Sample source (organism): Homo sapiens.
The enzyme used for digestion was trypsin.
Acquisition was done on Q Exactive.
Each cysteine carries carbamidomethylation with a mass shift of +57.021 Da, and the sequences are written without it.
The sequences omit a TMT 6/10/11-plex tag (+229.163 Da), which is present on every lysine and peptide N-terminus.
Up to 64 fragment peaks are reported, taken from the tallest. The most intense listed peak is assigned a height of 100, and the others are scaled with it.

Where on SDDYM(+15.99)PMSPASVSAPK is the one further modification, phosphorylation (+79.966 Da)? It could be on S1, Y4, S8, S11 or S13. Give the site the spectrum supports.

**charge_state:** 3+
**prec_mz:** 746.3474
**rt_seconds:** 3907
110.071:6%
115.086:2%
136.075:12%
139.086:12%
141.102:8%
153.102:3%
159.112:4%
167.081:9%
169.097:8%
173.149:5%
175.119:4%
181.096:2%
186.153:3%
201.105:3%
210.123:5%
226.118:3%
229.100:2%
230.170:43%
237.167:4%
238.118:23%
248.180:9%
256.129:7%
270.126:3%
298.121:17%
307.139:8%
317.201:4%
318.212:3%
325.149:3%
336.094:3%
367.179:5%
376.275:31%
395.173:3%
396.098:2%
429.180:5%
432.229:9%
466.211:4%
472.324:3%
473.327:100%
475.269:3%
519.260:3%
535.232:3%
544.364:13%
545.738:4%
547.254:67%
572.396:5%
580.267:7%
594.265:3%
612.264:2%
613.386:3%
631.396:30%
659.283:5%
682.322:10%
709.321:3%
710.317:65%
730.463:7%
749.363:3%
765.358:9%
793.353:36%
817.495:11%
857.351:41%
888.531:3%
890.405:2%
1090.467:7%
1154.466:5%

site: S8 | peptide: SDDYM(+15.99)PMS(+79.97)PASVSAPK. The site that agrees with y6 at 817.495 and y7 at 888.531 is S8 and not S11. Putting the modification on S8 matches b4 at 710.317 and b5 at 857.351; putting it on Y4 does not. On the basis of y4 at 631.396, y5 at 730.463 and y6 at 817.495, the site that fits is S8, not S13.

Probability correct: 99%
Explained peaks: 376.275 -> y1, 473.327 -> y2, 237.167 -> y2^2, 544.364 -> y3, 631.396 -> y4, 730.463 -> y5, 817.495 -> y6, 888.531 -> y7, 317.201 -> b1, 432.229 -> b2, 547.254 -> b3, 710.317 -> b4, 857.351 -> b5, 613.386 -> y4-H2O, 682.322 -> y11-NH3^2, 793.353 -> b5-CH4SO, 890.405 -> b6-CH4SO, 1154.466 -> b8-H3PO4, 519.260 -> a3, 141.102 -> PA-CO internal, 169.097 -> PA internal, 201.105 -> PM-CO internal, 229.100 -> PM internal, 238.118 -> PAS-H2O internal, 256.129 -> PAS internal, 336.094 -> S(+79.97)PA internal, 396.098 -> PMS(+79.97) internal, 136.075 -> imm. Y, 230.170 -> intact tag